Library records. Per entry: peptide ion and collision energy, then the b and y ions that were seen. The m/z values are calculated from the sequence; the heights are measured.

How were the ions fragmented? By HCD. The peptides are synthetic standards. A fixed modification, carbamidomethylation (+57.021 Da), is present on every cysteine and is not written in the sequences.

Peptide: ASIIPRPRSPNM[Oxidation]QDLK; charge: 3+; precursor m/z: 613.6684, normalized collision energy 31
mass=790.404, int=100, ann=b14²⁺
mass=260.197, int=61, ann=y2
mass=147.113, int=32, ann=y1
mass=846.946, int=9, ann=b15²⁺
mass=727.880, int=6, ann=y12²⁺
mass=159.076, int=5, ann=b2
mass=272.160, int=5, ann=b3
mass=784.422, int=3, ann=y13²⁺
mass=884.480, int=3, ann=y15²⁺
mass=385.245, int=2, ann=b4
mass=595.344, int=2, ann=b11²⁺
mass=732.891, int=2, ann=b13²⁺
mass=840.964, int=2, ann=y14²⁺
mass=489.796, int=1, ann=b9²⁺
mass=861.413, int=1, ann=y7

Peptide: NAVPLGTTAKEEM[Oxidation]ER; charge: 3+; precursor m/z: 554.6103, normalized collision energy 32
mass=689.338, int=100, ann=y12²⁺
mass=186.087, int=27, ann=b2
mass=285.156, int=27, ann=b3
mass=584.269, int=19, ann=y10²⁺
mass=738.872, int=14, ann=y13²⁺
mass=640.811, int=12, ann=y11²⁺
mass=709.282, int=5, ann=y5
mass=837.377, int=5, ann=y6
mass=1009.462, int=5, ann=y8
mass=1167.531, int=5, ann=y10
mass=175.119, int=4, ann=y1
mass=908.414, int=3, ann=y7
mass=555.758, int=2, ann=y9²⁺
mass=580.240, int=2, ann=y4
mass=744.356, int=2, ann=b14²⁺
mass=774.390, int=2, ann=y14²⁺
mass=454.711, int=1, ann=y7²⁺
mass=505.235, int=1, ann=y8²⁺
mass=1110.510, int=1, ann=y9
mass=1280.615, int=1, ann=y11

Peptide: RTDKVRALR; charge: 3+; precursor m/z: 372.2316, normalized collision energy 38
mass=175.119, int=100, ann=y1
mass=371.756, int=56, ann=y6²⁺
mass=373.183, int=43, ann=b3
mass=359.240, int=30, ann=y3
mass=479.793, int=26, ann=y8²⁺
mass=288.203, int=15, ann=y2
mass=501.278, int=15, ann=b4
mass=378.727, int=10, ann=b6²⁺
mass=429.269, int=10, ann=y7²⁺
mass=470.788, int=9, ann=b8²⁺
mass=307.708, int=5, ann=y5²⁺
mass=414.246, int=5, ann=b7²⁺
mass=600.346, int=5, ann=b5
mass=258.156, int=3, ann=b2

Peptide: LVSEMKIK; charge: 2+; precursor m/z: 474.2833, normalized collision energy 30
mass=735.407, int=100, ann=y6
mass=213.160, int=22, ann=b2
mass=834.475, int=15, ann=y7
mass=519.332, int=12, ann=y4
mass=368.207, int=6, ann=y6²⁺
mass=388.292, int=6, ann=y3
mass=648.375, int=6, ann=y5
mass=147.113, int=4, ann=y1
mass=417.741, int=4, ann=y7²⁺
mass=260.197, int=3, ann=y2
mass=688.370, int=3, ann=b6
mass=300.192, int=1, ann=b3
mass=801.454, int=1, ann=b7

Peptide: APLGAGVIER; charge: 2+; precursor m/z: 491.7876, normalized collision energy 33
mass=701.394, int=100, ann=y7
mass=814.478, int=51, ann=y8
mass=456.269, int=47, ann=y9²⁺
mass=169.097, int=46, ann=b2
mass=573.336, int=26, ann=y5
mass=644.373, int=16, ann=y6
mass=339.203, int=11, ann=b4
mass=175.119, int=10, ann=y1
mass=417.246, int=7, ann=y3
mass=282.181, int=6, ann=b3
mass=516.314, int=4, ann=y4
mass=911.531, int=3, ann=y9
mass=304.162, int=2, ann=y2
mass=407.743, int=2, ann=y8²⁺
mass=410.240, int=2, ann=b5

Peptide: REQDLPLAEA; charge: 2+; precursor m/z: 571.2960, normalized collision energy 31
mass=642.321, int=100, ann=b5
mass=852.457, int=72, ann=b7
mass=923.495, int=72, ann=b8
mass=370.190, int=44, ann=b6²⁺
mass=529.237, int=37, ann=b4
mass=321.664, int=11, ann=b5²⁺
mass=500.271, int=10, ann=y5
mass=219.098, int=8, ann=y2
mass=290.135, int=6, ann=y3
mass=426.732, int=6, ann=b7²⁺
mass=462.251, int=4, ann=b8²⁺
mass=1052.537, int=3, ann=b9
mass=414.210, int=2, ann=b3
mass=739.373, int=1, ann=b6

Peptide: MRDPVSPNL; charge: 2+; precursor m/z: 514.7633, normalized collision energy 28
mass=686.329, int=100, ann=b6
mass=343.198, int=48, ann=y3
mass=897.425, int=48, ann=b8
mass=599.297, int=37, ann=b5
mass=132.102, int=35, ann=y1
mass=392.195, int=17, ann=b7²⁺
mass=430.230, int=14, ann=y4
mass=449.216, int=12, ann=b8²⁺
mass=403.176, int=8, ann=b3
mass=246.145, int=7, ann=y2
mass=343.668, int=4, ann=b6²⁺
mass=288.149, int=3, ann=b2
mass=500.229, int=2, ann=b4

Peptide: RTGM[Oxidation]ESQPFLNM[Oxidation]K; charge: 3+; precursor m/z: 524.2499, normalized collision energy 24
mass=765.396, int=100, ann=y6
mass=383.202, int=64, ann=y6²⁺
mass=806.346, int=36, ann=b7
mass=591.255, int=32, ann=b5
mass=339.647, int=17, ann=b6²⁺
mass=678.288, int=14, ann=b6
mass=462.213, int=13, ann=b4
mass=521.275, int=11, ann=y4
mass=296.131, int=10, ann=b5²⁺
mass=403.677, int=9, ann=b7²⁺
mass=668.344, int=8, ann=y5
mass=408.191, int=6, ann=y3
mass=231.610, int=3, ann=b4²⁺
mass=147.113, int=2, ann=y1
mass=315.178, int=2, ann=b3
mass=452.203, int=2, ann=b8²⁺
mass=893.455, int=2, ann=y7
mass=294.148, int=1, ann=y2

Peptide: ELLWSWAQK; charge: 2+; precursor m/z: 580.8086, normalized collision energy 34
mass=619.320, int=100, ann=y5
mass=805.399, int=84, ann=y6
mass=243.134, int=61, ann=b2
mass=346.208, int=38, ann=y3
mass=918.483, int=38, ann=y7
mass=532.288, int=30, ann=y4
mass=275.171, int=20, ann=y2
mass=147.113, int=13, ann=y1
mass=356.218, int=6, ann=b3
mass=403.203, int=2, ann=y6²⁺
mass=1031.567, int=2, ann=y8
mass=459.745, int=1, ann=y7²⁺
mass=629.329, int=1, ann=b5

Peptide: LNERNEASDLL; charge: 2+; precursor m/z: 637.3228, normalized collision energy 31
mass=1029.460, int=100, ann=b9
mass=515.233, int=45, ann=b9²⁺
mass=245.186, int=19, ann=y2
mass=827.401, int=14, ann=b7
mass=756.363, int=13, ann=b6
mass=1142.544, int=13, ann=b10
mass=132.102, int=11, ann=y1
mass=914.433, int=10, ann=b8
mass=414.204, int=9, ann=b7²⁺
mass=228.134, int=7, ann=b2
mass=378.685, int=4, ann=b6²⁺
mass=457.720, int=3, ann=b8²⁺
mass=513.278, int=3, ann=b4
mass=571.775, int=3, ann=b10²⁺
mass=1046.511, int=3, ann=y9
mass=357.177, int=2, ann=b3
mass=627.321, int=2, ann=b5
mass=1160.554, int=2, ann=y10

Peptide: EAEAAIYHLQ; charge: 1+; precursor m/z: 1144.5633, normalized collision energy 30
mass=397.219, int=100, ann=y3
mass=885.410, int=85, ann=b8
mass=560.283, int=62, ann=y4
mass=472.204, int=46, ann=b5
mass=998.494, int=41, ann=b9
mass=585.288, int=29, ann=b6
mass=748.351, int=23, ann=b7
mass=673.367, int=16, ann=y5
mass=260.160, int=14, ann=y2
mass=401.167, int=12, ann=b4
mass=815.441, int=10, ann=y7
mass=201.087, int=7, ann=b2

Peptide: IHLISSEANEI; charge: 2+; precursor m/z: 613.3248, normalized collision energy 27
mass=851.462, int=100, ann=b8
mass=965.505, int=87, ann=b9
mass=780.425, int=66, ann=b7
mass=364.234, int=61, ann=b3
mass=1094.548, int=48, ann=b10
mass=477.318, int=41, ann=b4
mass=547.777, int=41, ann=b10²⁺
mass=251.150, int=40, ann=b2
mass=132.102, int=28, ann=y1
mass=564.350, int=18, ann=b5
mass=483.256, int=15, ann=b9²⁺
mass=651.382, int=15, ann=b6
mass=261.145, int=13, ann=y2
mass=375.187, int=8, ann=y3
mass=390.716, int=8, ann=b7²⁺
mass=426.235, int=8, ann=b8²⁺
mass=446.225, int=4, ann=y4